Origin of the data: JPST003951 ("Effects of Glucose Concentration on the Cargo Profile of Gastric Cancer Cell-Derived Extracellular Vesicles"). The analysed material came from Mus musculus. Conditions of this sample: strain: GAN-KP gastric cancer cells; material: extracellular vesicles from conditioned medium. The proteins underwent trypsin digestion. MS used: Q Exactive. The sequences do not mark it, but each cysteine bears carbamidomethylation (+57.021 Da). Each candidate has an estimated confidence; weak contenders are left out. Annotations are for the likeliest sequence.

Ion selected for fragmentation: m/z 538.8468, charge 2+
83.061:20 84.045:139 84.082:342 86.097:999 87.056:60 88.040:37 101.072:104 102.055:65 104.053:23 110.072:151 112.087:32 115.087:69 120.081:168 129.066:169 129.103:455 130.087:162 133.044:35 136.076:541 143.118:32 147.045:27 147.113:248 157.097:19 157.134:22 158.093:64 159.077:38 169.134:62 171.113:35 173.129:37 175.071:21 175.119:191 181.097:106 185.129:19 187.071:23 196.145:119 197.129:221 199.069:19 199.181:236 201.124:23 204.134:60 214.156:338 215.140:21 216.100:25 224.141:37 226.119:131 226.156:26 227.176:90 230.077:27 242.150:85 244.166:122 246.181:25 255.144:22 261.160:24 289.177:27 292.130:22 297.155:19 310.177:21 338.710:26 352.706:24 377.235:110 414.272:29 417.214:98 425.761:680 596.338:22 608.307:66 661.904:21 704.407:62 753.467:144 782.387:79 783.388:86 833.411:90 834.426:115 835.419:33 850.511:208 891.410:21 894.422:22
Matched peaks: {"immonium K-NH3": 84.082, "immonium L/I": 86.097, "immonium N": 87.056, "y1-H2O+": 129.103, "y1-NH3+": 130.087, "y1+": 147.113, "a2+": 199.181, "b2+": 227.176, "y2+": 246.181, "y7++": 377.235, "y4+": 414.272, "y8++": 425.761, "y7+": 753.467, "y8+": 850.511}
Possible peptides:
* LLPPKNPAVK	95%
Mods: none
Precursor error: +3.4 ppm
Matched intensity: 46%
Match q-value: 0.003
Taxon: Mus musculus